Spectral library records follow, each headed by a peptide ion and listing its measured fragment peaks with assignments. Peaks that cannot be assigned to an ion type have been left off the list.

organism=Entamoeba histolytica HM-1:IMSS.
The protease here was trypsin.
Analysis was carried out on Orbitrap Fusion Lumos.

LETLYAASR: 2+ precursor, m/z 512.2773
(136.076 0.230) (imm Y)
(158.092 0.079) (y1-NH3)
(175.119 0.935) (y1)
(215.139 0.644) (a2)
(243.134 0.413) (b2)
(262.152 0.046) (y2)
(326.170 0.167) (b3-H2O)
(333.188 0.098) (y3)
(344.181 0.161) (b3)
(404.225 0.339) (y4)
(567.288 0.860) (y5)
(680.371 0.333) (y6)
(781.419 1.000) (y7)
(892.452 0.104) (y8-H2O)
(910.461 0.213) (y8)
Match probability: 0.99

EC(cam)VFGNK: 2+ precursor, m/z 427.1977
(102.055 0.324) (a1)
(120.081 0.361) (imm F)
(129.102 0.942) (y1-H2O)
(130.086 0.266) (y1-NH3)
(133.043 0.057) (imm C(cam))
(147.113 0.537) (y1)
(205.097 0.061) (internal FG)
(219.149 0.098) (internal VF-CO)
(232.112 0.089) (internal C(cam)V-CO)
(244.129 0.127) (y2-NH3)
(247.145 0.059) (internal VF)
(260.106 0.046) (internal C(cam)V)
(261.156 0.305) (y2)
(262.086 0.052) (a2)
(272.070 0.797) (b2-H2O)
(290.081 0.169) (b2)
(301.151 0.060) (y3-NH3)
(318.177 0.742) (y3)
(319.141 0.054) (internal FGN)
(371.138 0.182) (b3-H2O)
(448.221 0.066) (y4-NH3)
(465.245 1.000) (y4)
(564.313 0.512) (y5)
(724.345 0.076) (y6)
Match probability: 0.99

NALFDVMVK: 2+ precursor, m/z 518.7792
(120.081 0.926) (imm F)
(129.102 0.570) (y1-H2O)
(130.086 0.278) (y1-NH3)
(147.113 0.544) (y1)
(158.092 1.000) (a2)
(186.087 0.545) (b2)
(246.181 0.243) (y2)
(282.144 0.079) (b3-NH3)
(299.171 0.258) (b3)
(346.142 0.109) (internal DVM)
(362.171 0.295) (internal FDV)
(376.187 0.288) (internal LFD)
(377.221 0.191) (y3)
(447.224 0.082) (internal ALFD)
(475.256 0.102) (internal LFDV)
(476.291 0.234) (y4)
(493.211 0.147) (internal FDVM)
(591.317 0.254) (y5)
(738.385 0.682) (y6)
(851.468 0.375) (y7)
Match probability: 0.99

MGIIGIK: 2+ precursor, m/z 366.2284
(84.081 0.079) (imm K-NH3)
(86.096 0.515) (imm L/I)
(104.053 1.000) (imm M)
(129.102 0.118) (y1-H2O)
(130.086 0.082) (y1-NH3)
(143.118 0.045) (internal GI-CO)
(147.113 0.195) (y1)
(161.074 0.035) (a2)
(171.113 0.037) (internal GI)
(189.069 0.101) (b2)
(199.180 0.023) (internal II-CO)
(227.175 0.014) (internal II)
(260.197 0.064) (y2)
(284.197 0.064) (internal GII)
(302.153 0.031) (b3)
(317.218 0.219) (y3)
(341.218 0.208) (internal GIIG)
(357.715 0.012) (parent-NH3²⁺)
(430.302 0.224) (y4)
(543.386 0.074) (y5)
(600.407 0.735) (y6)
Match probability: 0.99

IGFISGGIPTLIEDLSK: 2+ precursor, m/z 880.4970
(171.113 0.093) (b2)
(199.108 0.035) (internal PT)
(201.123 0.071) (internal IS)
(205.097 0.054) (internal GF)
(233.165 0.115) (internal FI-CO)
(234.145 0.067) (y2)
(258.145 0.038) (internal ISG)
(261.159 0.035) (internal FI)
(290.186 0.032) (a3)
(294.181 0.034) (internal IPT-H2O)
(312.192 0.054) (internal IPT)
(315.166 0.092) (internal ISGG)
(318.181 0.481) (b3)
(347.230 0.030) (y3)
(358.162 0.035) (internal IED)
(403.271 0.154) (a4)
(405.213 0.059) (internal GFIS)
(425.276 0.064) (internal IPTL)
(431.266 0.034) (b4)
(462.261 0.067) (y4)
(554.321 0.044) (internal PTLIE)
(591.298 0.150) (y5)
(604.345 0.081) (a7)
(614.327 0.043) (b7-H2O)
(632.340 0.117) (b7)
(669.345 0.172) (internal PTLIED)
(704.383 0.098) (y6)
(817.468 0.047) (y7)
(918.516 0.031) (y8)
(997.557 0.052) (y9-H2O)
(1015.566 1.000) (y9)
(1128.656 0.066) (y10)
(1185.671 0.122) (y11)
(1242.693 0.257) (y12)
(1311.721 0.050) (y13-H2O)
(1329.725 0.544) (y13)
(1442.818 0.081) (y14)
Match probability: 0.99

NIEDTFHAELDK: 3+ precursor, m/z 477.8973
(200.139 1.000) (a2)
(211.108 0.089) (b2-NH3)
(228.134 0.170) (b2)
(262.137 0.169) (y2)
(356.684 0.251) (y6²⁺)
(375.224 0.133) (y3)
(430.219 0.136) (y7²⁺)
(480.743 0.107) (y8²⁺)
(504.266 0.100) (y4)
(538.256 0.244) (y9²⁺)
(575.305 0.368) (y5)
(593.772 0.299) (y10-H2O²⁺)
(602.778 0.193) (y10²⁺)
(712.362 0.307) (y6)
(859.431 0.119) (y7)
Match probability: 0.99